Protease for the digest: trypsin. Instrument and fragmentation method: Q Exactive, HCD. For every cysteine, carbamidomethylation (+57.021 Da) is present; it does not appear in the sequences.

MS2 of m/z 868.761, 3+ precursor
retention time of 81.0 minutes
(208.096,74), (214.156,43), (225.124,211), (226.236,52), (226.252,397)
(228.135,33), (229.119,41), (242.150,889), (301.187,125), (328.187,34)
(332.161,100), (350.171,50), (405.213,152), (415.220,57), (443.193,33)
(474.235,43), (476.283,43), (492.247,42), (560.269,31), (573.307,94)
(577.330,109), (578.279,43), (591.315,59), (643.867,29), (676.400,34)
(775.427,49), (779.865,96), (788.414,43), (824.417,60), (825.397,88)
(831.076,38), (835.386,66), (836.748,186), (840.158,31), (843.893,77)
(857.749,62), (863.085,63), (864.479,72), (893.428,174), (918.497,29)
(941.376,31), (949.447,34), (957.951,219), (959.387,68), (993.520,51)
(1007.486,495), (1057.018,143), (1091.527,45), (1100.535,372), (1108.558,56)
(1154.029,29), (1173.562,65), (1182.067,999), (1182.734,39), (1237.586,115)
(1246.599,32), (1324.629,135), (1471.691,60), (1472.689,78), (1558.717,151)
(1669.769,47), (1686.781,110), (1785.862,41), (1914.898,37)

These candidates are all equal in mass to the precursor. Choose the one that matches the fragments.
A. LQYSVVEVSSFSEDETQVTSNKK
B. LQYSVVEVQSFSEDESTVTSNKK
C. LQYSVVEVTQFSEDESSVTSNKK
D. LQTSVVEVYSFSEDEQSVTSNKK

B, which is LQYSVVEVQSFSEDESTVTSNKK.

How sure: confident
Fragment ions:
1182.07 → y21^2
242.15 → b2
1007.49 → y18^2
1100.54 → y20^2
957.95 → y17^2
225.12 → b2-NH3
893.43 → y16^2
405.21 → b3
1558.72 → y14
1057.02 → y19^2
1324.63 → y12
1237.59 → y11
1686.78 → y15
577.33 → y5
332.16 → YSV-H2O internal
779.87 → y14^2
573.31 → b5-H2O
1472.69 → y13 M+1
843.89 → y15^2
864.48 → y8
835.39 → y15-NH3^2
1173.56 → y21-NH3^2
863.09 → prec-NH3^3
1471.69 → y13
591.32 → b5
415.22 → SVVE internal
1108.56 → y10
993.52 → y9
350.17 → YSV internal
1669.77 → y15-NH3
1091.53 → y10-NH3
474.24 → b4-H2O
214.16 → a2
476.28 → y4
492.25 → b4
1785.86 → y16
229.12 → VE internal
1914.90 → y17
328.19 → VVE internal
676.40 → y6
228.14 → VQ internal
918.50 → b8